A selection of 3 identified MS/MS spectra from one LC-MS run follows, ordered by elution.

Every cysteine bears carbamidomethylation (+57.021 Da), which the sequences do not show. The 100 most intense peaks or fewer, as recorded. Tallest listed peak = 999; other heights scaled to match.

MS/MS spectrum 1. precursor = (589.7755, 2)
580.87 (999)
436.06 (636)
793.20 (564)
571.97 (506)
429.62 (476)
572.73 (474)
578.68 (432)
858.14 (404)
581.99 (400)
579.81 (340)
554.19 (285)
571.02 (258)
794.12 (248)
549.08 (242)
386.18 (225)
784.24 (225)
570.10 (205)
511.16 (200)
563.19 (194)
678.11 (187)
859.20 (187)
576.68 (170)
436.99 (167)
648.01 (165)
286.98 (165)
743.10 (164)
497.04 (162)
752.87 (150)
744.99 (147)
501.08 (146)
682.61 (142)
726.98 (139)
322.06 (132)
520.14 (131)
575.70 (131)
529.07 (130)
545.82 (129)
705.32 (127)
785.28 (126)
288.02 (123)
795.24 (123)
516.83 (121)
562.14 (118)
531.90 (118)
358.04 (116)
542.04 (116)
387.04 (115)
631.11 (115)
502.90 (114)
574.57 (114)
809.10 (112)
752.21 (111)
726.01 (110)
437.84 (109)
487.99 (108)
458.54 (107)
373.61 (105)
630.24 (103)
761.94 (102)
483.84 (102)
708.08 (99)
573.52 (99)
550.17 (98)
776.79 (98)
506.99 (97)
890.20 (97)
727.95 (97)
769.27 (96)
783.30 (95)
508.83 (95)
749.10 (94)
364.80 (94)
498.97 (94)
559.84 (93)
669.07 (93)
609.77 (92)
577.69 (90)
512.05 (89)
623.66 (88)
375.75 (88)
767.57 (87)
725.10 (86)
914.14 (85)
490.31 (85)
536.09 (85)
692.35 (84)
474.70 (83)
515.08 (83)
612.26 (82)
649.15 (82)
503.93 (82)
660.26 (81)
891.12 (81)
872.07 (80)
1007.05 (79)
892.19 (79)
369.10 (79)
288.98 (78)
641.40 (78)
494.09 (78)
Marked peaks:
286.98 b3
358.04 a4
369.10 b4-NH3
386.18 b4
436.06 y3
436.99 y3 isotope
501.08 b5
549.08 y4
550.17 y4 isotope
580.87 p-H2O²⁺
678.11 y5
743.10 b7
793.20 y6
794.12 y6 isotope
890.20 b8
Top hit: GNDVDEIFNR [confident, 99%]
PTMs: none
Molecular formula: C49H75N15O19
Error: +0.1 ppm
Explained intensity: 26%
Order not shown by the fragments: G1-D3, N9-R10

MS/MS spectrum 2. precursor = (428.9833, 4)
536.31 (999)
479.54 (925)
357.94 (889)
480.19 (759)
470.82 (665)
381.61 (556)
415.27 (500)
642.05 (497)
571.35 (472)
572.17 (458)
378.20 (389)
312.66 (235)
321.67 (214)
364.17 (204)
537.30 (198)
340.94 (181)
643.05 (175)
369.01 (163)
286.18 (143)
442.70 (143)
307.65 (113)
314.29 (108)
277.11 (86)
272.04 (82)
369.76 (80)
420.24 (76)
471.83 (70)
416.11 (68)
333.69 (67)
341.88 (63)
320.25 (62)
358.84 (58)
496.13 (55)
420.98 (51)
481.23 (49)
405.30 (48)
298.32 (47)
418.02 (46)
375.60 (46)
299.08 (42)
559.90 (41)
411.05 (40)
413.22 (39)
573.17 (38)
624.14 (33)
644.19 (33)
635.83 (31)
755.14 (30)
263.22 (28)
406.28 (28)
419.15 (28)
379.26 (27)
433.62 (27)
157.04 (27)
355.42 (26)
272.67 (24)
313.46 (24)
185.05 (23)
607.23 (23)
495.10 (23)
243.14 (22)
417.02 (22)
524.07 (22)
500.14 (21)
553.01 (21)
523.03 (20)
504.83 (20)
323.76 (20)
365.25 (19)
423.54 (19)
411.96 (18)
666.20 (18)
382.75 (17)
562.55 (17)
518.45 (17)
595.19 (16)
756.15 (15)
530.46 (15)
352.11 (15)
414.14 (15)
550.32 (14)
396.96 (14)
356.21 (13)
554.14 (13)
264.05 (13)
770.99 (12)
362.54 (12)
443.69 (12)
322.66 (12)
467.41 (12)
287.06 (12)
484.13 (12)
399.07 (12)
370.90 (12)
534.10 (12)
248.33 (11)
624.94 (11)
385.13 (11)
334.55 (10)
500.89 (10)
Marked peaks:
286.18 b6²⁺
314.29 a3 or y8-H2O³⁺
321.67 b7²⁺
357.94 y9³⁺
378.20 b8²⁺
381.61 y10³⁺
415.27 y7²⁺ or a4
442.70 b9²⁺
480.19 y8²⁺
500.14 b5
536.31 y9²⁺
571.35 b6
642.05 b7
643.05 b7 isotope
Top hit: FHGTGAAIEYAVVHLK [confident, 99%]
PTMs: none
Molecular formula: C80H121N21O21
Error: -0.3 ppm
Explained intensity: 52%
Order not shown by the fragments: F1-G5, Y10-K16

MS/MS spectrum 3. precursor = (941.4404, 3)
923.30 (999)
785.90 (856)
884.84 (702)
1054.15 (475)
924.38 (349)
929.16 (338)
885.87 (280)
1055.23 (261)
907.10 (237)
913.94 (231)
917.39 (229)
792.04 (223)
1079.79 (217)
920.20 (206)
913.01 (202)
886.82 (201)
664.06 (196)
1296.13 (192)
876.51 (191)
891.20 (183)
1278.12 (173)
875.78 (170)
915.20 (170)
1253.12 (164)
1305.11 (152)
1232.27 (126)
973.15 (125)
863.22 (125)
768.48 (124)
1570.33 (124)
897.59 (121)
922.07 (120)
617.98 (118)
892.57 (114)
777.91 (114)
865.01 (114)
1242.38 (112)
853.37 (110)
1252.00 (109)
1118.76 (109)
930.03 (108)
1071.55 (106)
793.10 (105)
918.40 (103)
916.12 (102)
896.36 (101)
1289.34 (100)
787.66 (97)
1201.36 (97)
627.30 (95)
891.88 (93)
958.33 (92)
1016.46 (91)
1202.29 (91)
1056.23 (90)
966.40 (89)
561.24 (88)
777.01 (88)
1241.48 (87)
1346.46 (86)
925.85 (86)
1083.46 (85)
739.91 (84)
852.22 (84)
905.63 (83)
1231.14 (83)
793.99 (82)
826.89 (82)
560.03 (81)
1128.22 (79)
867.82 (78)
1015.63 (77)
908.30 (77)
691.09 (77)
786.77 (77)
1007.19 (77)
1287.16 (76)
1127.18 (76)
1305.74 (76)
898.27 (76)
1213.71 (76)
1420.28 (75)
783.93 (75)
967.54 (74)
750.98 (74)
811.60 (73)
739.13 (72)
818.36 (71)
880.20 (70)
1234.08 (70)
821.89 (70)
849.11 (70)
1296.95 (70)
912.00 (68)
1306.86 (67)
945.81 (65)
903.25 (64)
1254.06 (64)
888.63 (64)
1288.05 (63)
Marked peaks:
664.06 y5
739.13 b12²⁺
777.01 b6-NH3
785.90 y13²⁺
792.04 y6
793.10 y6 isotope
811.60 b14²⁺
875.78 b15-H2O²⁺ or y15-H2O²⁺
884.84 y15²⁺ or b15²⁺
891.20 y7
907.10 b7
958.33 y16²⁺
966.40 b16²⁺
1015.63 b17²⁺
1054.15 b8
1055.23 b8 isotope
1079.79 b18²⁺
1083.46 y18²⁺
1201.36 y9
1202.29 y9 isotope
Top hit: FSQM[+15.9949]FHLM[+15.9949]PTPQGSFYVQNDIFR [confident, 99%]
PTMs: oxidation on M4 and oxidation on M8
Molecular formula: C129H184N32O36S2
Error: +0.0 ppm
Explained intensity: 31%
Order not shown by the fragments: F1-F5, H6-L7, P9-T10, P11-Q12, G13-S14, F15-Y16, N19-R23

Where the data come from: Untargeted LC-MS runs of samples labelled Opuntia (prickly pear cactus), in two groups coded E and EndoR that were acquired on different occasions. Proteins were digested with trypsin. Tandem mass spectra were obtained by CID. Fragment m/z values are accurate only to about 0.5.